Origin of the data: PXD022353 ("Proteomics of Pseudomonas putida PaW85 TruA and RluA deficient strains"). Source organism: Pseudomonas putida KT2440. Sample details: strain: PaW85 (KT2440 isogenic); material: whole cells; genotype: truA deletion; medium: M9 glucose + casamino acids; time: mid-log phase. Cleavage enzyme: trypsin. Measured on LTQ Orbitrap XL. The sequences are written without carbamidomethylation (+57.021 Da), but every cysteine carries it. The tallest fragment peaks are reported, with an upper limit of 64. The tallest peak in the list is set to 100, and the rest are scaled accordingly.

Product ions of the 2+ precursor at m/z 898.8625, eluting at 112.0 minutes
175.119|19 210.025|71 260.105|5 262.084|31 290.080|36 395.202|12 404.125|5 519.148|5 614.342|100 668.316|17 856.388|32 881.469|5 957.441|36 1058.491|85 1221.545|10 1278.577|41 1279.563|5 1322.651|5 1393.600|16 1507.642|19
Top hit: CENDGYTTSTSWGYR (0.99)
Monoisotopic mass: 1795.7108 Da
Precursor error: -0.2 ppm
Intensity explained: 66%
Bond coverage: 10 of 14
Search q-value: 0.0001
Protein: Adhesin (PP_0765, Q88PT3)
Protein positions: 527-541
Species: Pseudomonas putida
Precursor neutral mass: 1795.710 Da
Ion assignments: {"1058.491": "y9", "1278.577": "y11", "957.441": "y8", "290.080": "b2", "856.388": "y7", "262.084": "a2", "175.119": "y1", "1507.642": "y13", "668.316": "y5", "1393.600": "y12", "395.202": "y3", "1221.545": "y10", "519.148": "b4", "404.125": "b3"}